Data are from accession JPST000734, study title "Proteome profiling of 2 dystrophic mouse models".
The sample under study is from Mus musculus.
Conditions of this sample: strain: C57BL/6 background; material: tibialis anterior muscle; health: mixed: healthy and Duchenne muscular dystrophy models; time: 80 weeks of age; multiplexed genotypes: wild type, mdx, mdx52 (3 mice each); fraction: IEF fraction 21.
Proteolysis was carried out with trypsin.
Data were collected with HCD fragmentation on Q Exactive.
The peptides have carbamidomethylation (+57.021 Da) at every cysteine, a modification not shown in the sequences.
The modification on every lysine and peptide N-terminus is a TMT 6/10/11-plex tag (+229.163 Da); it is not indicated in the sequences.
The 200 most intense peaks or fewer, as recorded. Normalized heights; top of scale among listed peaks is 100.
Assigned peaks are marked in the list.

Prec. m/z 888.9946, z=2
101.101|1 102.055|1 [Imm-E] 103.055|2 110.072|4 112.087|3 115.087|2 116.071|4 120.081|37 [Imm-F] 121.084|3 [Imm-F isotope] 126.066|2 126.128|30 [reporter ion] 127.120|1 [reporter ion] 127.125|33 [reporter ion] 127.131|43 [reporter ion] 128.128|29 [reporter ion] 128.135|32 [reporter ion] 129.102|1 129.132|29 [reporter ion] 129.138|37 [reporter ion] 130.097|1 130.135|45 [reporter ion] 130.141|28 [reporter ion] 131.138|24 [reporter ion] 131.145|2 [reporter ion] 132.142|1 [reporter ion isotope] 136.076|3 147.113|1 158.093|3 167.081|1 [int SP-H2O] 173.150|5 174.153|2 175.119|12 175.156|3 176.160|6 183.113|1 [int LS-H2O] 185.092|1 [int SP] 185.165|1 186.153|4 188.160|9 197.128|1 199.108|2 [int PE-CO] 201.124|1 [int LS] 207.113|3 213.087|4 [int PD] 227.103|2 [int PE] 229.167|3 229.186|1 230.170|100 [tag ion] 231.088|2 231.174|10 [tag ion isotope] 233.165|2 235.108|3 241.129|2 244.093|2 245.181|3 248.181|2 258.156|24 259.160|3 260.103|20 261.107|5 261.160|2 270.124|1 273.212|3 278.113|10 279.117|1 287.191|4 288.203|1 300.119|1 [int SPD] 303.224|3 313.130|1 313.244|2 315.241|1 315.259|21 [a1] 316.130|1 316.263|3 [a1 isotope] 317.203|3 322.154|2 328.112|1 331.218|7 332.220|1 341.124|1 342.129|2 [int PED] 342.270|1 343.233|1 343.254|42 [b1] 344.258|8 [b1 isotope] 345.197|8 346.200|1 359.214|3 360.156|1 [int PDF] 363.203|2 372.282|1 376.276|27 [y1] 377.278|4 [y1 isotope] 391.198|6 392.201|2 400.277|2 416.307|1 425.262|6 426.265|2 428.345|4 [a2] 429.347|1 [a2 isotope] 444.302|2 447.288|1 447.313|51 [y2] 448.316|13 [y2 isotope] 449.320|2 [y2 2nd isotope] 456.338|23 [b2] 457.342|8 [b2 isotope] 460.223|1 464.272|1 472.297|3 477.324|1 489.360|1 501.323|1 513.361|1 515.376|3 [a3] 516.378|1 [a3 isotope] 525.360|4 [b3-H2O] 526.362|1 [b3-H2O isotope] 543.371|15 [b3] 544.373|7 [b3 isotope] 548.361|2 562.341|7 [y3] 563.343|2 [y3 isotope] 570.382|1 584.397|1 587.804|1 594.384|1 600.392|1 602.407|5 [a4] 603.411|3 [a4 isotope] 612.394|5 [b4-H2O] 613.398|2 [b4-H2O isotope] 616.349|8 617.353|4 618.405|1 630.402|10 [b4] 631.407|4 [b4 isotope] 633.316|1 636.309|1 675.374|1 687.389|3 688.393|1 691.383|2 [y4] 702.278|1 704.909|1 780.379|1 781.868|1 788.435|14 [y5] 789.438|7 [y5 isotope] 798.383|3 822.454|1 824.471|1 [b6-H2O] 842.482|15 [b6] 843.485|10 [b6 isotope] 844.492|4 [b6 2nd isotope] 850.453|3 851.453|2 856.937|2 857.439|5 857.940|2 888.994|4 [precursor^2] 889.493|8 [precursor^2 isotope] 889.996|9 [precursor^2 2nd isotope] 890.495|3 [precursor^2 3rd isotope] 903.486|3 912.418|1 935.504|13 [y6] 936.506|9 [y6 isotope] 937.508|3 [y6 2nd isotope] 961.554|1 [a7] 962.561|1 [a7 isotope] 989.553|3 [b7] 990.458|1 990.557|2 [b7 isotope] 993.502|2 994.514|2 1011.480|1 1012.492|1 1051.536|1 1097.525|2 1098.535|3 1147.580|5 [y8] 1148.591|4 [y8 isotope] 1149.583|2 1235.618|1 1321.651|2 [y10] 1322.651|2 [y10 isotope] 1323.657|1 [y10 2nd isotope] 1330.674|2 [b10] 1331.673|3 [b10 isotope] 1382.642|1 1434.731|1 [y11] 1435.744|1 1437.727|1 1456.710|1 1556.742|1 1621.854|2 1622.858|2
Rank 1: LLSSPDFPEDAK - 99%
Modified residues: only the fixed ones | Theoretical neutral mass: 1775.9711 Da | Mass error: +2.0 ppm | Intensity explained: 75% | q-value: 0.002 | Neutral mass: 1775.975 Da | Specificity: one end was not made by the enzyme | Stretches of unproven order: P5-D6